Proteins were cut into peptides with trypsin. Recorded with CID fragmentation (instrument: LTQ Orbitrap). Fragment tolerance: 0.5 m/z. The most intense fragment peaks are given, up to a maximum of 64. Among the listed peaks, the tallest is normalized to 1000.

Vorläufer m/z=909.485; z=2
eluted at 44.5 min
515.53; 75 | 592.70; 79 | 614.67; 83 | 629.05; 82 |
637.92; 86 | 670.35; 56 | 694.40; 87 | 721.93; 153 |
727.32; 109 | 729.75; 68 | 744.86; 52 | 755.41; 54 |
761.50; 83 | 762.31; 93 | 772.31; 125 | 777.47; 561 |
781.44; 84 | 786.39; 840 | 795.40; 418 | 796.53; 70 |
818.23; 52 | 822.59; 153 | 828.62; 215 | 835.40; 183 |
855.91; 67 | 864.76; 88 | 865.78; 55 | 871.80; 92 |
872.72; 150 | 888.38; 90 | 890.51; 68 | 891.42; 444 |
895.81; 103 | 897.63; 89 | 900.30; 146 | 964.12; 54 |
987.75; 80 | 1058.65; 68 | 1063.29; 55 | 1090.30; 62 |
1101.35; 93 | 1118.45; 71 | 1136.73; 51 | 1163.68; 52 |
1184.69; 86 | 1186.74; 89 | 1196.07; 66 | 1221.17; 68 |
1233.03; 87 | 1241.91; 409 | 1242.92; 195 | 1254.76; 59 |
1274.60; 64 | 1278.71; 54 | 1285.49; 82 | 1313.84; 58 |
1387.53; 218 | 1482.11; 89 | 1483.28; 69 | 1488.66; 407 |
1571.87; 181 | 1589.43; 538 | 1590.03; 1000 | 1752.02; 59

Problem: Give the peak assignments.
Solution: {"1058.65": "y9", "1186.74": "y10 +Q", "1285.49": "y11 +V", "1118.45": "b10", "1274.60": "b11 +R", "637.92": "b11 2+", "1387.53": "b12 +I", "694.40": "b12 2+", "1488.66": "b13 +T", "744.86": "b13 2+", "1589.43": "b14 +T", "795.40": "b14 2+", "1101.35": "b10-NH3", "1571.87": "b14-H2O", "900.30": "parent-H2O 2+"}

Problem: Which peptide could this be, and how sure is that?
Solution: FGTNLVQWGDRITTPL
Confidence: 0.99

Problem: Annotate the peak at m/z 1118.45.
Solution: m/z 1118.45 is due to b10, that is, the first 10 residues (FGTNLVQWGD), charge 1+.

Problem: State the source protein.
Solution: Molybdopterin-dependent oxidoreductase (FXB42_01835, A0A5D0WW32, Acetobacterium wieringae), residues 738 to 753 (not unique: other genes encoding it, 2).

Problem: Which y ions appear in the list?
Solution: y9, y10 and y11.

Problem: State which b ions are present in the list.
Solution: b10, b11, b12, b13 and b14.